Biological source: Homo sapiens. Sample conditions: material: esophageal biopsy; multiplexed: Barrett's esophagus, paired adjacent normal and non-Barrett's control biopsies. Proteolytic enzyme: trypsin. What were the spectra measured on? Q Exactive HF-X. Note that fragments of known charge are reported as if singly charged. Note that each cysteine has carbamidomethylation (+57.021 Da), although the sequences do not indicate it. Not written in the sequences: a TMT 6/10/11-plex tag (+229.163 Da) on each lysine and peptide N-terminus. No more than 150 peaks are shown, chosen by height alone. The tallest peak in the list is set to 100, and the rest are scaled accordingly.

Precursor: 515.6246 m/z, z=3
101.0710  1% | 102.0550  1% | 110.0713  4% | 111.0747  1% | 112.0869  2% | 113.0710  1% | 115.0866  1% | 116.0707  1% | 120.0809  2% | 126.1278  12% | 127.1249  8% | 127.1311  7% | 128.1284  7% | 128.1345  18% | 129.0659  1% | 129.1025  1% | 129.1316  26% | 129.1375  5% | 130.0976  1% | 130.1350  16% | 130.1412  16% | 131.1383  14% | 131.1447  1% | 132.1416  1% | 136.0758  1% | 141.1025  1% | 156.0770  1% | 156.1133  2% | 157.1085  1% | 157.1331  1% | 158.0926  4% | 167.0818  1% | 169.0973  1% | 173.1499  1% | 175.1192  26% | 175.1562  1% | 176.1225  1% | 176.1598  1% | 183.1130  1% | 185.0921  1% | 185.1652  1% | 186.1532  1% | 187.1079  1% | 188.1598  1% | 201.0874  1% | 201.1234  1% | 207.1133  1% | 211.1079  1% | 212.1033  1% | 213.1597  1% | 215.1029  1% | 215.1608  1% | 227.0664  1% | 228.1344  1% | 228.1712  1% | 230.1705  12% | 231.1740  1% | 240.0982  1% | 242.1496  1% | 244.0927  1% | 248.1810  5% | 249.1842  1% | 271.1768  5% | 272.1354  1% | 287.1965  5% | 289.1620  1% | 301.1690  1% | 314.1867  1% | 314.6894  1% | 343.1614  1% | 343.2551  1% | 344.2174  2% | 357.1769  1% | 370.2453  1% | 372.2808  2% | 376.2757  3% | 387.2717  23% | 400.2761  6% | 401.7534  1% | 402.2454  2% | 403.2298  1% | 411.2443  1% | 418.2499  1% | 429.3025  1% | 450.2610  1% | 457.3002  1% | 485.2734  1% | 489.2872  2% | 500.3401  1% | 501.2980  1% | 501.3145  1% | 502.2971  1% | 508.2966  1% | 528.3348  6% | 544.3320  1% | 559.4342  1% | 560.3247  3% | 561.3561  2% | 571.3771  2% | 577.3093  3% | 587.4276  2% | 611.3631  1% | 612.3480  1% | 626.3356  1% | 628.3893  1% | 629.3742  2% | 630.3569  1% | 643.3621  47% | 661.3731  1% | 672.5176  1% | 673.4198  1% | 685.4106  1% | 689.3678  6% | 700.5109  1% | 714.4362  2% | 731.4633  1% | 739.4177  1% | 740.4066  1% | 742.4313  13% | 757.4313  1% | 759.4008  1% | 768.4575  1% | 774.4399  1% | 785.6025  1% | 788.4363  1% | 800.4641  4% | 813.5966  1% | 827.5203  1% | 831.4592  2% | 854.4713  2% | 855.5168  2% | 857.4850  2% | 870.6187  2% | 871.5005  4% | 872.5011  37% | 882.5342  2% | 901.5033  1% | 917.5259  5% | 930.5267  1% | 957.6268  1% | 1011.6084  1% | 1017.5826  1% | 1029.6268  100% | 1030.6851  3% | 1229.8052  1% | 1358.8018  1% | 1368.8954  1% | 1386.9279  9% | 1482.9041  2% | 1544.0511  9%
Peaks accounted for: 175.1192 [y1], 289.1620 [y2], 402.2454 [y3], 501.3145 [y4], 629.3742 [y5], 757.4313 [y6], 418.2499 [b2], 489.2872 [b3], 560.3247 [b4], 689.3678 [b5], 788.4363 [b6], 157.1085 [y1-18], 158.0926 [y1-17], 272.1354 [y2-17], 612.3480 [y5-17], 740.4066 [y6-17], 661.3731 [a5], 101.0710 [imm. Q], 102.0550 [imm. E], 112.0869 [imm. R-17], 230.1705 [intact tag], 126.1278 [reporter], 127.1249 [reporter], 127.1311 [reporter], 128.1284 [reporter], 128.1345 [reporter], 129.1316 [reporter], 129.1375 [reporter], 130.1350 [reporter], 130.1412 [reporter], 131.1383 [reporter], 131.1447 [reporter], 132.1416 [reporter 13C], 176.1225 [y1 13C], 231.1740 [intact tag 13C]
Putative peptide: STAAEVQQVLNR - 90%
Share of listed intensity explained: 35%
Cleavages seen: 10 of 11
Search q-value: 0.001
Observed mass: 1543.852 Da
Stretches of unproven order: S1-T2